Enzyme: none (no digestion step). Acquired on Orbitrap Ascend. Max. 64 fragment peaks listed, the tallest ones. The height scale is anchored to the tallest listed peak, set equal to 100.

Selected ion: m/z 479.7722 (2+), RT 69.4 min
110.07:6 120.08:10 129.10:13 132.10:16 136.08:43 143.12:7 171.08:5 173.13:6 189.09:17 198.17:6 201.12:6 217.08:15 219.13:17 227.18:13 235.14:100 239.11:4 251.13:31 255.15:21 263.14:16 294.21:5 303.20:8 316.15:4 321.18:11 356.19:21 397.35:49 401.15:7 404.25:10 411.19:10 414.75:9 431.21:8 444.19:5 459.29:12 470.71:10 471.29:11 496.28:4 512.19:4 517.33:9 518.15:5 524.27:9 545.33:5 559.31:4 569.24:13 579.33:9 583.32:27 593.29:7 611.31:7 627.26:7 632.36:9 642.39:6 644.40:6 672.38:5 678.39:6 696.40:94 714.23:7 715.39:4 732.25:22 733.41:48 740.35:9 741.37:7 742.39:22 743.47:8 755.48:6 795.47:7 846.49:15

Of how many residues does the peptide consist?
9 residues in total.

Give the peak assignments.
y2 +HV (255.15) | y3 +T (356.19) | y6 +GAV (583.32) | y7 +L (696.40) | y8 +V (795.47) | b2 +YV (263.14) | a2 (235.14) | immonium H (110.07) | immonium Y (136.08)

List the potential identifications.
1) YVLGAVTHV: 0.99
Likely co-fragmented peptide: ILTDITKGV (2+, m/z 480.29): b2 (227.18) | y3 (303.20) | y4 (404.25) | y5 (517.33) | y6 (632.36) | y7 (733.41) | y8 (846.49)